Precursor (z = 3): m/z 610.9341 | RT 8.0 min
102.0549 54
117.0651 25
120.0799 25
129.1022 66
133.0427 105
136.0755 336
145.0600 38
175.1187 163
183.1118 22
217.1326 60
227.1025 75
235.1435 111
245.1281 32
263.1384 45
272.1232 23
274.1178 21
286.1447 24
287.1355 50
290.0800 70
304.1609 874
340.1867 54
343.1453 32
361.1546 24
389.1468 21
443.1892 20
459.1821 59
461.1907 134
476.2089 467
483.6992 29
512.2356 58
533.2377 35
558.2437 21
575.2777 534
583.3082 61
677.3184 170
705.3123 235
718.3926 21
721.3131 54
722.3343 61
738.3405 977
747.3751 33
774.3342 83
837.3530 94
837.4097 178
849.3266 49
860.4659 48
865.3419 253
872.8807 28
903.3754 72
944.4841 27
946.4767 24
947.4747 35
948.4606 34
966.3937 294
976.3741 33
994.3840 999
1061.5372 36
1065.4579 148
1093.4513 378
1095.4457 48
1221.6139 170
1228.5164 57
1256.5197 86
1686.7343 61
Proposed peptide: SGC(+57.02)RPFC(+57.02)EVYVGDER (secure, 99%)
Elemental formula: C76H115N23O26S2
Theoretical neutral mass: 1829.7825 Da
Error: -1.1 ppm
Bond coverage: 11 of 14
Neutral mass: 1829.780 Da
Order not fixed by the main ion series: S1-G2, C3-R4, G12-D13
Marked peaks: 175.1187: y1, 304.1609: y2, 476.2089: y4, 575.2777: y5, 738.3405: y6, 837.4097: y7, 1686.7343: y13, 145.0600: b2, 461.1907: b4, 558.2437: b5, 705.3123: b6, 865.3419: b7, 994.3840: b8, 1093.4513: b9, 1256.5197: b10, 287.1355: y2-NH3, 459.1821: y4-NH3, 721.3131: y6-NH3, 976.3741: b8-H2O, 117.0651: a2, 677.3184: a6, 837.3530: a7, 966.3937: a8, 1065.4579: a9, 1228.5164: a10, 217.1326: internal PF-CO, 235.1435: internal VY-CO, 245.1281: internal PF, 263.1384: internal VY, 272.1232: internal VGD, 290.0800: internal C(+57.02)E, 389.1468: internal C(+57.02)EV, 102.0549: immonium E, 120.0799: immonium F, 133.0427: immonium C(cam), 136.0755: immonium Y

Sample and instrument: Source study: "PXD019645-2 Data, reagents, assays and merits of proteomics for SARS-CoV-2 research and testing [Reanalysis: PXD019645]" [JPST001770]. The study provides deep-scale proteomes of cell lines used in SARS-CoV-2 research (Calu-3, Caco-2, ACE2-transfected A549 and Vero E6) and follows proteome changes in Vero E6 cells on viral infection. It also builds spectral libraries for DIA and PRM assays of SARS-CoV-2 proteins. The proteins underwent trypsin digestion. MS/MS acquired on Orbitrap Fusion Lumos.